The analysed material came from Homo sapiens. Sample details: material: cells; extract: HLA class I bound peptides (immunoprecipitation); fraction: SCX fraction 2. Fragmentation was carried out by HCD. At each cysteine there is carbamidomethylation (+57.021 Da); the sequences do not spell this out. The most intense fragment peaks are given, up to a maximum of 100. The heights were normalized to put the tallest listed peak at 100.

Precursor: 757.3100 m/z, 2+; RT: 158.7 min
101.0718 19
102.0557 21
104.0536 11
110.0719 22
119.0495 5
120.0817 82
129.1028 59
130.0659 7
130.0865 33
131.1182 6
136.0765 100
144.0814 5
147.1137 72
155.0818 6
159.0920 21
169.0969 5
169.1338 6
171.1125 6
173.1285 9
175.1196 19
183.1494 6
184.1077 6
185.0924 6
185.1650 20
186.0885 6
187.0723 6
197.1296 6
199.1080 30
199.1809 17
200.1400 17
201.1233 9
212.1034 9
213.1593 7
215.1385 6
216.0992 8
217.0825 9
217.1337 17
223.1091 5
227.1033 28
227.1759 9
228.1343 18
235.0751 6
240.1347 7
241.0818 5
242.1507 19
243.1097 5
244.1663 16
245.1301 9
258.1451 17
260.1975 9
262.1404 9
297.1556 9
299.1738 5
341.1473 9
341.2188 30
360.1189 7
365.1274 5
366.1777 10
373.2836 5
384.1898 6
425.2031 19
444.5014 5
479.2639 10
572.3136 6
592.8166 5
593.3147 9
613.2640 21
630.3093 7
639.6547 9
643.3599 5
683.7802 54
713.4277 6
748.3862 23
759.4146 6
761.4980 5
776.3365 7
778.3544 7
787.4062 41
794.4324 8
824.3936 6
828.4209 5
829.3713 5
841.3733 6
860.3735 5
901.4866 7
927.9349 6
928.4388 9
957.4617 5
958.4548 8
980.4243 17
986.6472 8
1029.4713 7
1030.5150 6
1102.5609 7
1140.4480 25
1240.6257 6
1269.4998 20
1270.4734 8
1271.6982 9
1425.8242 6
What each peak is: 147.1137 y1 | 262.1404 y2 | 425.2031 y3 | 613.2640 y5 | 776.3365 y6 | 980.4243 y8 | 1140.4480 y9 | 1269.4998 y10 | 683.7802 y11++ | 245.1301 b2 | 129.1028 y1-H2O | 130.0865 y1-NH3 | 217.1337 a2 | 365.1274 internal CGF | 102.0557 imm(E) | 104.0536 imm(M) | 120.0817 imm(F) | 136.0765 imm(Y)
Proposed sequence: FPECGFYGMYDK [firm, 99%]
Formula: C70H92N14O20S2
Calculated mass: 1512.6054 Da
Precursor error: +0.0 ppm
Matched intensity: 42%
Cleavages seen: 9 of 11
Source protein: Serine/threonine-protein kinase D1 (PRKD1, Q15139)
Species: Homo sapiens